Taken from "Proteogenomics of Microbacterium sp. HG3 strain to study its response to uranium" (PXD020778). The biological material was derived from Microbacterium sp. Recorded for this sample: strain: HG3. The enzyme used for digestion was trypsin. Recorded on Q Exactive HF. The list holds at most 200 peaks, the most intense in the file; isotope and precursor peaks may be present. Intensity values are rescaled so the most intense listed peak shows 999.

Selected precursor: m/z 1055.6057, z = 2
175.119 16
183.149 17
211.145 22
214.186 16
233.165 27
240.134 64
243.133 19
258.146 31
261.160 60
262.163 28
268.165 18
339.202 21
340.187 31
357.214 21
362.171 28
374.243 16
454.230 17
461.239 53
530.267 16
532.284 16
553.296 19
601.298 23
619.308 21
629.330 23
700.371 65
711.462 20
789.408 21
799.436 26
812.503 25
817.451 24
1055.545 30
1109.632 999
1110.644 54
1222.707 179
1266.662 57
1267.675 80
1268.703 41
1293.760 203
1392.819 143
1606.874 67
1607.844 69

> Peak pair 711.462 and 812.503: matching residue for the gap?
The peaks are 101.041 apart, matching threonine (T) with residue mass 101.048.

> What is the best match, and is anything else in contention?
ASVVFDVVALPAETPLIAAAR
Estimated confidence: good

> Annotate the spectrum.
y1 at 175.119 | internal-LP-CO at 183.149 | internal-LP at 211.145 | b3-H2O at 240.134 | b3 at 258.146 | b4-H2O at 339.202 | b4 at 357.214 | internal-VFD at 362.171 | internal-VVFD at 461.239 | b6-H2O at 601.298 | b6 at 619.308 | b7-H2O at 700.371 | y7 at 711.462 | b8-H2O at 799.436 | y8 at 812.503 | b8 at 817.451 | y11 at 1109.632 | y11 isotope at 1110.644 | y12 at 1222.707 | y13 at 1293.760 | y14 at 1392.819